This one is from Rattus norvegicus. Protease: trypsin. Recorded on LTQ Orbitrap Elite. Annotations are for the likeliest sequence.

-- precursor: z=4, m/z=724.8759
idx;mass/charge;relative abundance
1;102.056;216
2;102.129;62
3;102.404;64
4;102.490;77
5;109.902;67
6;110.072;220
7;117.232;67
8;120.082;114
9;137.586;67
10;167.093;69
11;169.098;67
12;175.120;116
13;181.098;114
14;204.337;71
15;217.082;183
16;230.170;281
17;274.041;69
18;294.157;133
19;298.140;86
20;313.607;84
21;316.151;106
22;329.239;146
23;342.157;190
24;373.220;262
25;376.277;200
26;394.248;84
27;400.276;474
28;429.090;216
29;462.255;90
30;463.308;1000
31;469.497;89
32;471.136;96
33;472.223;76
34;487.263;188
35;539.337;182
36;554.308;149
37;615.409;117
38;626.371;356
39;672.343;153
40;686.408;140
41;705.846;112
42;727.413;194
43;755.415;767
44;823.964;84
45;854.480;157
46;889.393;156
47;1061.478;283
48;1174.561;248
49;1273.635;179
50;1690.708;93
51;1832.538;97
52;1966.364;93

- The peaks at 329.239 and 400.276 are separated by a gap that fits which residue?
  Delta = 71.037; match: alanine (A) (residue mass 71.037).

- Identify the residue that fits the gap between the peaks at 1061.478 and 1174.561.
  They sit 113.083 apart, and that matches leucine or isoleucine (L/I) (residue mass 113.084).

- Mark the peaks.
  175.12,y1 +R
373.22,y3 +PT
487.26,y4 +N
672.34,y6 +GQ
889.39,y8 +GC[Carbamidomethyl]
1061.48,y10 +TA
1174.56,y11 +L
1273.64,y12 +V
705.85,y13^2+ +H
329.24,b1 +[TMT6plex]-V
400.28,b2 +A
626.37,b4 +PE
755.42,b5 +E
854.48,b6 +V
169.10,AP internal
217.08,SE internal
294.16,GHV internal
298.14,APE internal
316.15,EVS internal
342.16,FGH internal
102.06,imm E
110.07,imm H
120.08,imm F
230.17,tag ion

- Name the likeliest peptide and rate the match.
  [TMT6plex]-VAPEEVSEVIFGHVLTAGC[Carbamidomethyl]GQNPTR [very strong]

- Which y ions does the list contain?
  y1, y3, y4, y6, y8, y10, y11, y12 and y13.

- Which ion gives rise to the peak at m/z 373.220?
  What appears at m/z 373.220 is y3, namely the last 3 residues (PTR), charge 1+.

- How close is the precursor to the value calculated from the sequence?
  That is an error of -0.2 ppm, since the calculated m/z is 724.8761.